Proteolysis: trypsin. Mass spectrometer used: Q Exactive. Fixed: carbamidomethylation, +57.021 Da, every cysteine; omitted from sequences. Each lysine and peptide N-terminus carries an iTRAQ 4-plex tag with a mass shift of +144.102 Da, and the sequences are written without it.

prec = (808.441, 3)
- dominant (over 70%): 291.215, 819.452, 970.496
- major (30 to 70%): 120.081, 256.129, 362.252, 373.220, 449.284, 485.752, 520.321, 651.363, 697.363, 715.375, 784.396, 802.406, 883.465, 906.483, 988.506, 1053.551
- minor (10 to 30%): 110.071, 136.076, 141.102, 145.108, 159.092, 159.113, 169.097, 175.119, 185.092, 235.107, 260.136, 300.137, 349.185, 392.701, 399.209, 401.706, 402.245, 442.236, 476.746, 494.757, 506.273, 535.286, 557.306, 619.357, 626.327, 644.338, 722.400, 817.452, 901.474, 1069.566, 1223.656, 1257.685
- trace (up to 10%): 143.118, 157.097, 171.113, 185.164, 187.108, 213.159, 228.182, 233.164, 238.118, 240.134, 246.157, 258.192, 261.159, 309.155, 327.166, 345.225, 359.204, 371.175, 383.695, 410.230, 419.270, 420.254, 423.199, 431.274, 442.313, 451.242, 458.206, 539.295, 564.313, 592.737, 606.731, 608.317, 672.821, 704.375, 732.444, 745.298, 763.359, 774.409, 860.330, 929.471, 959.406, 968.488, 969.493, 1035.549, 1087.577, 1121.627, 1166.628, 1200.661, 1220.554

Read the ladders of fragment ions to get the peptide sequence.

Charge 3+ and m/z 808.441 put the neutral mass of the precursor at 2422.301 Da.

y ladder as read from the C-terminus, with water plus a proton (19.018) as the base:
y1 291.215: +272.197 = K(+144.10)
y2 362.252: +71.037 = A
y3 449.284: +87.032 = S
y4 520.321: +71.037 = A
y5 651.363: +131.042 = M
y6 722.400: +71.037 = A
y7 819.452: +97.052 = P
y8 906.483: +87.031 = S
y9 1053.551: +147.068 = F
y10 1166.628: +113.077 = L/I
y11 1223.656: +57.028 = G
Spacing between the final y ion and MH+: 1199.65 = a stretch of undetermined residues

b series from the N-terminal end, starting value H+ (1.007):
b1 260.136: +259.129 = D with the terminal +144.10
b2 373.220: +113.084 = L/I
b4 557.306: +184.086 = possibly P + S (order not shown)
b5 644.338: +87.032 = S
b6 715.375: +71.037 = A
b7 802.406: +87.031 = S
b8 901.474: +99.068 = V
b9 988.506: +87.032 = S
b10 1087.577: +99.071 = V
b11 1200.661: +113.084 = L/I
b12 1257.685: +57.024 = G

Sequence with mass gaps: DL[184.086]SASVSVLGLFSPAMASAK. L stands for leucine or isoleucine, which have the same mass.

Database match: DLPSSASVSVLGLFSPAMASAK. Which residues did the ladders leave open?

184.086 Da is PS, whose residues add up to 184.085.
Total: 2422.302 Da calculated, 2422.301 Da from the precursor.

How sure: almost certain
Matched peaks: 120.081 [imm(F)], 141.102 [internal PA-CO], 143.118 [internal LG-CO], 145.108 [tag ion], 157.097 [internal PS-CO], 159.113 [internal SV-CO], 169.097 [internal PA], 171.113 [internal LG], 185.092 [internal PS], 185.164 [internal VL-CO], 187.108 [internal SV], 213.159 [internal VL], 233.164 [internal LF-CO], 235.107 [internal FS], 238.118 [internal SPA-H2O], 256.129 [internal SPA], 260.136 [b1], 261.159 [internal LF], 291.215 [y1], 300.137 [internal PAM], 345.225 [a2], 362.252 [y2], 371.175 [internal PAMA], 373.220 [b2], 410.230 [y7++], 431.274 [y3-H2O], 449.284 [y3], 458.206 [internal PAMAS], 520.321 [y4], 539.295 [b4-H2O], 557.306 [b4], 626.327 [b5-H2O], 644.338 [b5], 651.363 [y5], 697.363 [b6-H2O], 715.375 [b6], 722.400 [y6], 774.409 [a7], 784.396 [b7-H2O], 802.406 [b7], 819.452 [y7], 883.465 [b8-H2O], 901.474 [b8], 906.483 [y8], 970.496 [b9-H2O], 988.506 [b9], 1035.549 [y9-H2O], 1053.551 [y9], 1069.566 [b10-H2O], 1087.577 [b10], 1166.628 [y10], 1200.661 [b11], 1223.656 [y11], 1257.685 [b12]